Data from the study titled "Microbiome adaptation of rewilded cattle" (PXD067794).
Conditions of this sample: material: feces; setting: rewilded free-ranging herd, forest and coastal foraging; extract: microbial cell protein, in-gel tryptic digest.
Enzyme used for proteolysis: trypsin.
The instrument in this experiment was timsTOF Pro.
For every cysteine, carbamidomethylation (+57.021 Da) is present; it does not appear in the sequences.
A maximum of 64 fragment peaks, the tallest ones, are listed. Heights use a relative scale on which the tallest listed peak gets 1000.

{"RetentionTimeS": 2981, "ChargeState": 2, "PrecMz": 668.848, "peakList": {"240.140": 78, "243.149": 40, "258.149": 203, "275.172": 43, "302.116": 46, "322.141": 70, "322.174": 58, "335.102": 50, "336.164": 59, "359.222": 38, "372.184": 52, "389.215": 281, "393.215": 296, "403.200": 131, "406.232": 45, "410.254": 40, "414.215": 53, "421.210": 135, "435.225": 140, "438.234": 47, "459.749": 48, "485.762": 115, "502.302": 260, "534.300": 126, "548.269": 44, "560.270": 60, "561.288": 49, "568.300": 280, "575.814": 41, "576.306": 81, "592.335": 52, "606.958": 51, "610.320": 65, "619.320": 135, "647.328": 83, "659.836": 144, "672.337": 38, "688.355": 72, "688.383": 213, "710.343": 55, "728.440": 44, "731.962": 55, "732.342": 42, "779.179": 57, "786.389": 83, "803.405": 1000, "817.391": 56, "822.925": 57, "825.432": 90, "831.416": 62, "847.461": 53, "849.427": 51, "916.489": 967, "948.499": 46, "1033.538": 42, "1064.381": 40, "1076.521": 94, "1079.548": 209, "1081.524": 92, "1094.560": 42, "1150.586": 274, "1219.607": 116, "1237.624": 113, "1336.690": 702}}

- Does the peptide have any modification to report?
  Modifications to report: none.

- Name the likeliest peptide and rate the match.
  VSAYIDWINQK
Confidence: 99%

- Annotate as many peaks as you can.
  {"275.172": "y2", "389.215": "y3", "502.302": "y4", "688.383": "y5", "803.405": "y6", "916.489": "y7", "1079.548": "y8", "1150.586": "y9", "1237.624": "y10", "619.320": "y10^2", "258.149": "b3", "421.210": "b4", "534.300": "b5", "948.499": "b8", "372.184": "y3-NH3", "786.389": "y6-NH3", "1219.607": "y10-H2O", "610.320": "y10-H2O^2", "403.200": "b4-H2O", "817.391": "b7-H2O", "393.215": "a4", "659.836": "prec-H2O^2", "1336.690": "prec", "302.116": "internal-DW", "322.141": "internal-SAY", "414.215": "internal-WIN", "435.225": "internal-SAYI"}

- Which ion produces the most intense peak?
  The peak at m/z 803.405 belongs to y6, i.e. the last 6 residues (DWINQK), charge 1+.

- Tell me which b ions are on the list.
  b3, b4, b5 and b8.

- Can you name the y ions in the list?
  y2, y3, y4, y5, y6, y7, y8, y9 and y10.

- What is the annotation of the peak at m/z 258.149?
  The ion observed at m/z 258.149 is b3. It represents the first 3 residues (VSA), charge 1+.